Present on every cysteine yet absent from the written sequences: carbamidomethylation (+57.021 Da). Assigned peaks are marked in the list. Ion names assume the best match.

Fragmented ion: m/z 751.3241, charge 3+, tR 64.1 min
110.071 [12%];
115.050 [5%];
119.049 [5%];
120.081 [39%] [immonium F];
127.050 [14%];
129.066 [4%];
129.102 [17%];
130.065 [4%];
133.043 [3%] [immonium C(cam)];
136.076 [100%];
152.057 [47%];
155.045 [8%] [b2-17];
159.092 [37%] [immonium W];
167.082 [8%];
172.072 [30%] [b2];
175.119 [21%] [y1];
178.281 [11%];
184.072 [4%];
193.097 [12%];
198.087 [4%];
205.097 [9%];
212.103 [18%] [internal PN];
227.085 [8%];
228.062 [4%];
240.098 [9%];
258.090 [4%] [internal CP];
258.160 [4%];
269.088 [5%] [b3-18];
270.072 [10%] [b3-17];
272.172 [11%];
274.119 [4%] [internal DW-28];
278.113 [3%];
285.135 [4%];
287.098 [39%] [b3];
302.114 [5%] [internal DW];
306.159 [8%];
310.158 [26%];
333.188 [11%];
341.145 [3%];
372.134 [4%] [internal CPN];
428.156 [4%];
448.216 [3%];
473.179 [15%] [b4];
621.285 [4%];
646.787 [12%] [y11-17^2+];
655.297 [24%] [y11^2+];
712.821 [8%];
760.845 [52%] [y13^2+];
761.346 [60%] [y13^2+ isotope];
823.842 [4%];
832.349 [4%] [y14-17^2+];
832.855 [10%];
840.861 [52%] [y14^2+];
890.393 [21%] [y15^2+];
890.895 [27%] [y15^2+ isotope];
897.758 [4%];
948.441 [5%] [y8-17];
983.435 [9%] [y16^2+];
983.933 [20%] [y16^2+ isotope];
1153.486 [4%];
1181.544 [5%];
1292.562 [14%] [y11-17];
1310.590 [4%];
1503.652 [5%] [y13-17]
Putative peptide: NGDWVCPNPSCGNMNFARR
ID confidence: 90%
Modified residues: only the fixed ones
Calculated mass: 2250.9470 Da
From protein: TAF15 RNA polymerase II, TATA box binding protein (TBP)-associated factor (Taf15, Q8BQ46)
Position in protein: 353-371
Order not shown by the fragments: N1-G2, P7-N8, P9-R18

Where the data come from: Biological source: Mus musculus. Protein cleavage by trypsin. MS2 spectra: HCD, acquired on LTQ Orbitrap.